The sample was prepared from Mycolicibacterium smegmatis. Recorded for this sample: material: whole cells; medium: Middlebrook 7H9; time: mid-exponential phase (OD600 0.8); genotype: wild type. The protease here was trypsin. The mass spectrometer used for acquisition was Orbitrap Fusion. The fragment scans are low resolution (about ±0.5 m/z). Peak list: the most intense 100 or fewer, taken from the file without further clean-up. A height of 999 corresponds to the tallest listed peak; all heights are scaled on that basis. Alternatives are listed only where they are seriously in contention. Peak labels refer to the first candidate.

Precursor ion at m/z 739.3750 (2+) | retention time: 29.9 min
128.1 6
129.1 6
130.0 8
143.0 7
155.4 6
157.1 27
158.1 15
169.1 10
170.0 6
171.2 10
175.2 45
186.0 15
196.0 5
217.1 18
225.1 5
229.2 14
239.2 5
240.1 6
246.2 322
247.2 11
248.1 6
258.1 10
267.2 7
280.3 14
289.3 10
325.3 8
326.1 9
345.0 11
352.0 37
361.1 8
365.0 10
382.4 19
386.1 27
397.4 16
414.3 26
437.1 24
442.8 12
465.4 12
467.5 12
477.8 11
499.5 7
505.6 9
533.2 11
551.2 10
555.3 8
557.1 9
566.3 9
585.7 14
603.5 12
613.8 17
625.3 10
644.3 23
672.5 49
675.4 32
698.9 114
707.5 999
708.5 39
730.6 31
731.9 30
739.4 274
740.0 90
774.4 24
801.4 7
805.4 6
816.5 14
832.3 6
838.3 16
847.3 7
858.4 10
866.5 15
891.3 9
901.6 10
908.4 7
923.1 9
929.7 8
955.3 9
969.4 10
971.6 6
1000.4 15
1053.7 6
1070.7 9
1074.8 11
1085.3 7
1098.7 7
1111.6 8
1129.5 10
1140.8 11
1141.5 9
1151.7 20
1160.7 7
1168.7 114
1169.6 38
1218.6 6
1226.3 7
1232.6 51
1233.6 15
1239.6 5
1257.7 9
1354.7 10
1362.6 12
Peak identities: y1 175.2, y2 246.2, b3 414.3, b11 1232.6, y1-H2O 157.1, y6-H2O 644.3, a3 386.1, a6 675.4, precursor-H2O(2+) 730.6, b11 M+1 1233.6
Candidates, best first:
1. RQEAAM(+15.99)LLSTDAR 99%
PTMs: oxidation on M6; Formula: C59H104N20O22S; Monoisotopic mass: 1476.7355 Da; Explained intensity: 19%; Cleavages seen: 3 of 12; Source protein: Fatty acid synthase (MSMEI_4637, I7GCU8); Taxon: Mycolicibacterium smegmatis